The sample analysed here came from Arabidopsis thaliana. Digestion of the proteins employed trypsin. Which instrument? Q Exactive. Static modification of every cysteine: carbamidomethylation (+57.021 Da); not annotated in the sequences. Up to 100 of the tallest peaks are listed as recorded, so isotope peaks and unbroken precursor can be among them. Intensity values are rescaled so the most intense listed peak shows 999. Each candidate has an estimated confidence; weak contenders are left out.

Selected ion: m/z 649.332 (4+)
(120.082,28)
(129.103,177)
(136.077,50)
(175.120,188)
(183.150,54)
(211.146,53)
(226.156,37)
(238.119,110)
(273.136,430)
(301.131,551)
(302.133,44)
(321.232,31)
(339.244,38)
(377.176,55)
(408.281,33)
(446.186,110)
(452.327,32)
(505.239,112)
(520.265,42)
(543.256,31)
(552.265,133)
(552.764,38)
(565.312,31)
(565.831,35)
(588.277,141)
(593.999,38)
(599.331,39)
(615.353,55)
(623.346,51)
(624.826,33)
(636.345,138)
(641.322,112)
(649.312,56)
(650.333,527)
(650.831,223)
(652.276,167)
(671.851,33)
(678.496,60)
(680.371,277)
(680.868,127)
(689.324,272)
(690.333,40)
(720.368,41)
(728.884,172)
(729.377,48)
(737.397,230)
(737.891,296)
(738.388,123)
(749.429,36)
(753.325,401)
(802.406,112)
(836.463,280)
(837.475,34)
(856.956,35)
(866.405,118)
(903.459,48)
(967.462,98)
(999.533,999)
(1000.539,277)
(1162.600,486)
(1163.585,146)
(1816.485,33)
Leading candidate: KPILLIHGEEDNNPGTLTM(ox)QSDR
Certainty: very strong
Monoisotopic mass: 2593.2806 Da | Explained intensity: 35% | Backbone bonds with an ion: 16 of 22 | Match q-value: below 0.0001
Ion assignments: y1 175.120; y3 377.176; y4 505.239; y5 652.276; y6 753.325; y7 866.405; y8 967.462; b2 226.156; b3 339.244; b4 452.327; b6 678.496; b7++ 408.281; b10++ 565.831; b11++ 623.346; b12++ 680.371; b13++ 737.397; y5-CH4SO 588.277; y6-CH4SO 689.324; y7-CH4SO 802.406; y8-CH4SO 903.459; y10-H2O++ 552.265; b3-H2O 321.232; b12-NH3++ 671.851; b13-NH3++ 728.884; y10-H2O++ iso1 552.764; b12++ iso1 680.868; y6-CH4SO iso1 690.333